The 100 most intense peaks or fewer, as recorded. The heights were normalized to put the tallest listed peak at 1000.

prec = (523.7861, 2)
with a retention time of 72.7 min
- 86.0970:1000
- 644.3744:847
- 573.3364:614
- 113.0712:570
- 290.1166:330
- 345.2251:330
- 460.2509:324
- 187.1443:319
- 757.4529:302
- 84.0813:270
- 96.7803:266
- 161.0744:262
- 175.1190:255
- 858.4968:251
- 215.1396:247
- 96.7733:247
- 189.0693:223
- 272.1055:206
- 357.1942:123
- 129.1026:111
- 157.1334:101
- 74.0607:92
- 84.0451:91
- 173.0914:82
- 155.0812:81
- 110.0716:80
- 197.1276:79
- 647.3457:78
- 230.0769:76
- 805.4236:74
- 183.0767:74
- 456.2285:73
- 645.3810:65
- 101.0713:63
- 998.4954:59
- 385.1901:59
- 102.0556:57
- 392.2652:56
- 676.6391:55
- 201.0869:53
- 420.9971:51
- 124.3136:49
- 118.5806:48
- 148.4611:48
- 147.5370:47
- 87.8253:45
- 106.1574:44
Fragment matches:
* 175.1190 = y1
* 345.2251 = y3
* 460.2509 = y4
* 573.3364 = y5
* 644.3744 = y6
* 757.4529 = y7
* 858.4968 = y8
* 189.0693 = b2
* 290.1166 = b3
* 272.1055 = b3-H2O
* 385.1901 = b4-H2O
* 456.2285 = b5-H2O
* 161.0744 = a2
* 187.1443 = int(TL-CO)
* 197.1276 = int(TL-H2O)
* 215.1396 = int(TL)
* 74.0607 = imm(T)
* 86.0970 = imm(L/I)
* 645.3810 = y6 isotope
First choice: GMTLAIDAVR
Confidence: 0.99
Other possibilities: none
Error: -1.3 ppm
Matched intensity: 66%
Bonds covered: 7 of 9
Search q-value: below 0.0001
Protein match: Pyruvate carboxylase (pyc, Q9KWU4)
Species: Bacillus subtilis

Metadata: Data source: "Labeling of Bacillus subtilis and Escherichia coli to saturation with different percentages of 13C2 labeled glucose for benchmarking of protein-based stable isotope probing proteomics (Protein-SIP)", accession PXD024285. Organisms in this study: Escherichia coli and Bacillus subtilis subsp. subtilis 6051-HGW. Experimental condition: strain: ATCC 6051; material: cells; medium: Bacillus minimal medium with glucose; treatment: glucose-2-13C labeling; dose: 0% 13C2 glucose (natural abundance). Proteins were proteolysed with trypsin. The fragmentation method was HCD, and the measurements were made on Q Exactive Plus.